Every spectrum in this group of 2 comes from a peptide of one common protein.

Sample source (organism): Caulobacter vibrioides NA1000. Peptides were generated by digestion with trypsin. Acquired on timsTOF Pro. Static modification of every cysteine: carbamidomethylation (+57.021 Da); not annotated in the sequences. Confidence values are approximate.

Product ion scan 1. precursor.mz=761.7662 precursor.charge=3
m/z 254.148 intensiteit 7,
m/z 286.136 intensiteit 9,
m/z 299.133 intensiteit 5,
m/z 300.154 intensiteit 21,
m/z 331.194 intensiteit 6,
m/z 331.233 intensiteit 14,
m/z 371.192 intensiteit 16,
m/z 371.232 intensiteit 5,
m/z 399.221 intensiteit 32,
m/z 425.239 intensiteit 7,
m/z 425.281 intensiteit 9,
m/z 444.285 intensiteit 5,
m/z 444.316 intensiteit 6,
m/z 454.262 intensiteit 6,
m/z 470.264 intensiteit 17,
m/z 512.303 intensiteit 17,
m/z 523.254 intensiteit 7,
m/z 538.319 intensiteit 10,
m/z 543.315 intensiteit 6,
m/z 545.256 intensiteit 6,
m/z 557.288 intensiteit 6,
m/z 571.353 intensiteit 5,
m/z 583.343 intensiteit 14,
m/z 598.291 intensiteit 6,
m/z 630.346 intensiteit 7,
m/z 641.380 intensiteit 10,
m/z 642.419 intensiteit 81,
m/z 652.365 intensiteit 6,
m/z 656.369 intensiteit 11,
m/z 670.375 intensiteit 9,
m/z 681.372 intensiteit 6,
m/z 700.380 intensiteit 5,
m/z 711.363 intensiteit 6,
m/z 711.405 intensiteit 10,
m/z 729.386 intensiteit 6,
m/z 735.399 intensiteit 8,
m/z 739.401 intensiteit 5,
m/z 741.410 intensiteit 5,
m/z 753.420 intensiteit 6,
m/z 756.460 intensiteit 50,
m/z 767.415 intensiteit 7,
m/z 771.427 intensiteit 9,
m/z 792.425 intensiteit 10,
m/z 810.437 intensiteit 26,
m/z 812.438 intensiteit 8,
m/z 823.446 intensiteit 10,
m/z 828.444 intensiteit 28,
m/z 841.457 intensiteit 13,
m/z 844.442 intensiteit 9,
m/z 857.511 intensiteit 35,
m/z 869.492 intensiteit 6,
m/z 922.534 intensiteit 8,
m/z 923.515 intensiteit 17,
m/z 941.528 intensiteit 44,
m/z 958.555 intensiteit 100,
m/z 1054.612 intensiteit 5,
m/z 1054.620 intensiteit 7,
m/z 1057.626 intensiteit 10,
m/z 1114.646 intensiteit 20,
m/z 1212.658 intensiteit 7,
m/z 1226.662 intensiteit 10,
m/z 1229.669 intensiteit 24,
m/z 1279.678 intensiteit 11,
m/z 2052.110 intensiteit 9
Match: VIADLASTGLIDGVTTNPTLIAK
Estimated probability: 99%
Also possible: none in contention
Peaks accounted for:
int. IAD	300.154
y3	331.233
int. ADLA	371.192
b4	399.221
y4	444.316
b5	512.303
b6	583.343
y6	642.419
b7-H2O	652.365
b7	670.375
b8-H2O	753.420
y7	756.460
b8	771.427
b9-H2O	810.437
b9	828.444
y8	857.511
b10-H2O	923.515
b10	941.528
y9	958.555
b11	1054.612
y10	1057.626
y11	1114.646
b13	1226.662
y12	1229.669

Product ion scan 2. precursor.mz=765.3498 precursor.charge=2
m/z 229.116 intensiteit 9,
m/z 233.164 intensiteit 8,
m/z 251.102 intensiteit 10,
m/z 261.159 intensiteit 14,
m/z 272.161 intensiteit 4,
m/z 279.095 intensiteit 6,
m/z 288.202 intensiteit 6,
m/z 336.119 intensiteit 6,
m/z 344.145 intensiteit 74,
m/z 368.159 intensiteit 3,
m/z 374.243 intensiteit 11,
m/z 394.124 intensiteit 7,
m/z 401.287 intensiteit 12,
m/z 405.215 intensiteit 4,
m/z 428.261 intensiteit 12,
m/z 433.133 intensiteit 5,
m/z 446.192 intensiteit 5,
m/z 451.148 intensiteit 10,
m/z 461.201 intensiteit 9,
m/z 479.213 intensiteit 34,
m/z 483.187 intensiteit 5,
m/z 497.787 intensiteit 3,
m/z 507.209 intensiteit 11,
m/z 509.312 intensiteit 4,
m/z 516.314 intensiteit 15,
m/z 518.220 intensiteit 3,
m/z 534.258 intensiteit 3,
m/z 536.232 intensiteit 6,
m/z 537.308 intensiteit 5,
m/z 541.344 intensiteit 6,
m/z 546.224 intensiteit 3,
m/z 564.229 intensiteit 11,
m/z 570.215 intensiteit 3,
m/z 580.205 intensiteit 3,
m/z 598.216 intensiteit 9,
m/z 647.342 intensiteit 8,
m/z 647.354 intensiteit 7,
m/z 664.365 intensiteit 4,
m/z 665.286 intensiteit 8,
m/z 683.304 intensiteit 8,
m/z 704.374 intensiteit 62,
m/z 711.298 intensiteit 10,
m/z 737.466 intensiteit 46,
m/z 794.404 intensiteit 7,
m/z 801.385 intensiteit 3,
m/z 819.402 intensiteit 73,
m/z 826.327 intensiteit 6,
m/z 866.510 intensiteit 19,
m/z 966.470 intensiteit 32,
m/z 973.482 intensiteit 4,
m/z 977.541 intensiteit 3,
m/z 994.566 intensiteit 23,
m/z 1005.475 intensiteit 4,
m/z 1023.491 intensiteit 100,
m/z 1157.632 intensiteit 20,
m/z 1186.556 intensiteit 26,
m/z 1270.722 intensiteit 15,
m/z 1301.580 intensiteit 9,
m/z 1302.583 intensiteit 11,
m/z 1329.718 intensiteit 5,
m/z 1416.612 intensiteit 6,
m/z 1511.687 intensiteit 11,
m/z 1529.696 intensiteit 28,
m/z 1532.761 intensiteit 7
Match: LDDYGFDGMDLIR
Estimated probability: 99%
Also possible: none in contention
Peaks accounted for:
b2	229.116
int. DY-CO	251.102
int. DY	279.095
y2	288.202
int. DYG	336.119
b3	344.145
int. YGF	368.159
int. DDY	394.124
y3	401.287
int. DDYG	451.148
a4	479.213
int. DYGF	483.187
b4	507.209
y4	516.314
a5	536.232
b5-H2O	546.224
b5	564.229
y5	647.354
a6	683.304
y6	704.374
b6	711.298
y7-H2O	801.385
y7	819.402
b7	826.327
y8	966.470
y9-H2O	1005.475
y9	1023.491
y10	1186.556
y11	1301.580
y11 isotope	1302.583
y12	1416.612
precursor	1529.696

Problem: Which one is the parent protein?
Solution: Probable transaldolase (tal, B8H6D3).

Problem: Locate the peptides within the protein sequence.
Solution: VIADLASTGLIDGVTTNPTLIAK (12-34), LDDYGFDGMDLIR (133-145).

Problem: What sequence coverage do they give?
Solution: 36 of 217 residues; coverage 17%.